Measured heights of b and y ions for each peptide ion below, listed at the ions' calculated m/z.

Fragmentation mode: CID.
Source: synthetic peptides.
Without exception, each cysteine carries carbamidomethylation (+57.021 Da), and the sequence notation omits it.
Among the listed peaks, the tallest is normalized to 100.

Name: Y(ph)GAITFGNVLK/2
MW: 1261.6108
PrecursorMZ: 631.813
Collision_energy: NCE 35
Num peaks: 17
260.20 4 y2
301.06 13 b2
359.27 2 y3
372.10 37 b3
473.31 3 y4
485.18 20 b4
530.33 26 y5
586.23 11 b5
677.40 32 y6
733.30 11 b6
778.45 100 y7
790.32 1 b7
891.53 23 y8
904.36 1 b8
962.57 3 y9
1003.43 7 b9
1116.51 8 b10

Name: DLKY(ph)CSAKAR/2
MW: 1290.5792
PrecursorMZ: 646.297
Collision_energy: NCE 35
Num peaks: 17
229.12 2 b2
246.16 7 y2
374.25 7 y3
445.29 3 y4
468.19 2 y7 2+
523.72 7 b8 2+
532.32 54 y5
559.24 2 b9 2+
588.78 100 y9 2+
600.24 13 b4
692.35 18 y6
760.27 3 b5
918.34 4 b7
935.38 34 y7
1046.44 6 b8
1063.48 4 y8
1117.47 3 b9

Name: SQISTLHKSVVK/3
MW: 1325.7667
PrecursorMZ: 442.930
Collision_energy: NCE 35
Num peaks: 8
216.10 13 b2
216.64 1 y4 2+
329.18 2 b3
456.29 1 y8 2+
499.80 21 y9 2+
556.35 100 y10 2+
590.84 1 b11 2+
620.37 1 y11 2+

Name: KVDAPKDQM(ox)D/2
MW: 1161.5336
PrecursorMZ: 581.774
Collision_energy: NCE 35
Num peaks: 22
228.17 9 b2
281.08 11 y2
326.63 9 y5 2+
343.20 40 b3
377.71 4 b7 2+
409.14 11 y3
410.68 4 y7 2+
414.23 31 b4
441.74 4 b8 2+
468.19 2 y8 2+
511.29 7 b5
515.26 27 b9 2+
517.73 2 y9 2+
524.17 36 y4
639.38 16 b6
652.26 9 y5
749.31 100 y6
754.41 29 b7
820.35 73 y7
882.47 13 b8
935.38 82 y8
1034.45 51 y9

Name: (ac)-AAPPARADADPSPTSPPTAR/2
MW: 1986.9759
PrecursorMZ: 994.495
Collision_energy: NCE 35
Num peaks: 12
541.31 3 y5
606.34 1 b6
792.40 17 b8
826.44 2 y8
863.44 1 b9
902.45 2 y18 2+
907.44 1 b19 2+
978.46 74 b10
1010.53 100 y10
1162.55 1 b12
1196.59 6 y12
1447.68 2 b15

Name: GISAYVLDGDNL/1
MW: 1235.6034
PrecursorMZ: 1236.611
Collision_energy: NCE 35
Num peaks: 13
492.25 6 b5
533.22 6 y5
591.31 39 b6
646.30 58 y6
704.40 50 b7
745.37 36 y7
819.42 50 b8
876.45 14 b9
908.44 22 y8
979.47 14 y9
991.47 97 b10
1066.51 25 y10
1105.52 100 b11